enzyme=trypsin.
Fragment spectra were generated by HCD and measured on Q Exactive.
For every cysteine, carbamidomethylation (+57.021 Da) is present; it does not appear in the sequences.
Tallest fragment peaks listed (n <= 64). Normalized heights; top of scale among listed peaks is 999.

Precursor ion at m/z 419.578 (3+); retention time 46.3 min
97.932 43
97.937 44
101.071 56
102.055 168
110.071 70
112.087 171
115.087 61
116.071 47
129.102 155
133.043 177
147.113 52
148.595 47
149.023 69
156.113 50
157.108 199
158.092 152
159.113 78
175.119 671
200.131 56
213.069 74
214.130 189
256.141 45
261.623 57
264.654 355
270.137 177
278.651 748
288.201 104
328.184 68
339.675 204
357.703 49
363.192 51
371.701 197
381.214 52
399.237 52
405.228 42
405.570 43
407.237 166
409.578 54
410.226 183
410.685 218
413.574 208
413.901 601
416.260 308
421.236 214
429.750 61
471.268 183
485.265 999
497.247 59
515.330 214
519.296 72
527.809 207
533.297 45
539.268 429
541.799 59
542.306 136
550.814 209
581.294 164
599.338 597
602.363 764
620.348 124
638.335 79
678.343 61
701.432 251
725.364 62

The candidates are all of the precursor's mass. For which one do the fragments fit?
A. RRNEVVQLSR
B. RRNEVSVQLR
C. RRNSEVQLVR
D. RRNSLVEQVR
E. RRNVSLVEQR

(B)

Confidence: 99%
Peak assignments: 175.119 is y1; 288.201 is y2; 416.260 is y3; 515.330 is y4; 602.363 is y5; 701.432 is y6; 550.814 is y9²⁺; 157.108 is b2²⁺; 214.130 is b3²⁺; 278.651 is b4²⁺; 328.184 is b5²⁺; 371.701 is b6²⁺; 421.236 is b7²⁺; 485.265 is b8²⁺; 158.092 is y1-NH3; 399.237 is y3-NH3; 542.306 is y9-NH3²⁺; 148.595 is b2-NH3²⁺; 410.226 is b3-NH3; 539.268 is b4-NH3; 270.137 is b4-NH3²⁺; 638.335 is b5-NH3; 725.364 is b6-NH3; 363.192 is b6-NH3²⁺; 533.297 is b9-NH3²⁺; 413.574 is parent-H2O³⁺; 413.901 is parent-NH3³⁺; 101.071 is Imm-Q; 102.055 is Imm-E; 112.087 is Imm-R-NH3